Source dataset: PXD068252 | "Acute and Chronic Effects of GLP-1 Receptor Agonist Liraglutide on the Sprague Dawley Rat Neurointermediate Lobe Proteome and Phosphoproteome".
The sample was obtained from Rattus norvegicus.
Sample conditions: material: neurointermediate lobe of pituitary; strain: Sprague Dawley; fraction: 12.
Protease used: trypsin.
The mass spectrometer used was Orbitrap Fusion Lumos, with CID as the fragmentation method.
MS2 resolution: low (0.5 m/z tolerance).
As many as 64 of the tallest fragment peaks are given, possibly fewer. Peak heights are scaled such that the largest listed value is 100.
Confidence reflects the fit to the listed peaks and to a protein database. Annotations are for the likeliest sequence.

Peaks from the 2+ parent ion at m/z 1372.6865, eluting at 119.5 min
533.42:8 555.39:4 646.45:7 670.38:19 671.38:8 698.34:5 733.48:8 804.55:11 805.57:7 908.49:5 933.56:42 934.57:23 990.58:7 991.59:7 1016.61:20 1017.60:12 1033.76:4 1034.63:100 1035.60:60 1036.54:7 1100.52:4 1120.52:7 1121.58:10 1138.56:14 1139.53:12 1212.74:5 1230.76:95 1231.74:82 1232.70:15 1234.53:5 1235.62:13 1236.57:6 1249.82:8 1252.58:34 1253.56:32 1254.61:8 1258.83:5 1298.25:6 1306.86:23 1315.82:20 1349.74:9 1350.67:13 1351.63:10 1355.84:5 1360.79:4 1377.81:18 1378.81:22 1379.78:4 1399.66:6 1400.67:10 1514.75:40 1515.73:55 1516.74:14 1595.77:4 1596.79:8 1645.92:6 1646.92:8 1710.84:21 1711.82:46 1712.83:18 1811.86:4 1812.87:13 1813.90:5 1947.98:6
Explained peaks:
| m/z | ion |
|---|---|
| 670.38 | y6 |
| 1514.75 | y14 |
| 1710.84 | y16 |
| 1811.86 | y17 |
| 533.42 | b2 |
| 646.45 | b3 |
| 733.48 | b4 |
| 804.55 | b5 |
| 933.56 | b6 |
| 1034.63 | b7 |
| 1230.76 | b9 |
| 1377.81 | b10 |
| 1645.92 | b13 |
| 555.39 | y5-18 |
| 1350.67 | y13-17 |
| 1595.77 | y15-18 |
| 1596.79 | y15-17 |
| 1016.61 | b7-18 |
| 1212.74 | b9-18 |
| 1360.79 | b10-17 |
| 1349.74 | a10 |
| 671.38 | y6 iso1 |
| 805.57 | b5 iso1 |
| 934.57 | b6 iso1 |
| 1017.60 | b7-18 iso1 |
| 1035.60 | b7 iso1 |
| 1231.74 | b9 iso1 |
| 1351.63 | y13-17 iso1 |
| 1646.92 | b13 iso1 |
Best candidate: [TMTpro]-LDLSAETPVFPGNGDEQPLTENP - high
Mass error: +2.6 ppm
Backbone bonds with an ion: 10 of 22
From protein: Pro-opiomelanocortin (Pomc, P01194)
Position in protein: 52-74